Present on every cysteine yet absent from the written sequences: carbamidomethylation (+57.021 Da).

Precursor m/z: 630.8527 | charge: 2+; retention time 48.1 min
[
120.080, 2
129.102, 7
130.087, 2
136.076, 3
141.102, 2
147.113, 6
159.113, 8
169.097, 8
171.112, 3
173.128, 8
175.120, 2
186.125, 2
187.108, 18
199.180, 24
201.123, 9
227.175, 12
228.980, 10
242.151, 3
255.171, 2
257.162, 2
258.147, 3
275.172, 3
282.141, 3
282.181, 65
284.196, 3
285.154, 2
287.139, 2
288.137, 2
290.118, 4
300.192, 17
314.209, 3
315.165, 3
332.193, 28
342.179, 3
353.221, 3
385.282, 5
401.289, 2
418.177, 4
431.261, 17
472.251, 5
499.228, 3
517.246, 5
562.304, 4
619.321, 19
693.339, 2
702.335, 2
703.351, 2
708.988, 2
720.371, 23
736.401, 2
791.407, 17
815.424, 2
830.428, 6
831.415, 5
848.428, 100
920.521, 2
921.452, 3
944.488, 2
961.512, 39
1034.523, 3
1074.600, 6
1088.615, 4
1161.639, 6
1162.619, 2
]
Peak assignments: 147.113: y1 | 275.172: y2 | 332.193: y3 | 431.261: y4 | 562.304: y5 | 619.321: y6 | 720.371: y7 | 791.407: y8 | 848.428: y9 | 961.512: y10 | 1074.600: y11 | 1161.639: y12 | 187.108: b2 | 300.192: b3 | 129.102: y1-18 | 130.087: y1-17 | 257.162: y2-18 | 258.147: y2-17 | 315.165: y3-17 | 944.488: y10-17 | 472.251: y10-18(2+) | 169.097: b2-18 | 282.181: b3-18 | 159.113: a2 | 171.112: internal LG | 173.128: internal SL-28 | 199.180: internal LL-28 | 201.123: internal SL | 227.175: internal LL | 242.151: internal LGA | 284.196: internal LLG | 285.154: internal VGQ | 288.137: internal GMV | 290.118: internal TGM | 314.209: internal SLL
Call: VSLLGATGMVGQK
Confidence in the match: 0.99
PTMs: none; Elemental formula: C54H97N15O17S; Error: +0.1 ppm; Bond coverage: 12 of 12; Observed mass: 1259.691 Da; Residues the ladder does not order: none

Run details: Sample conditions: organism: Metallosphaera javensis and Candidatus Micrarchaeota ARM-1; material: whole cells; treatment: co-culture with symbiont ARM-1. Protein cleavage by trypsin. MS instrument: Orbitrap Exploris 480 | fragmentation: HCD.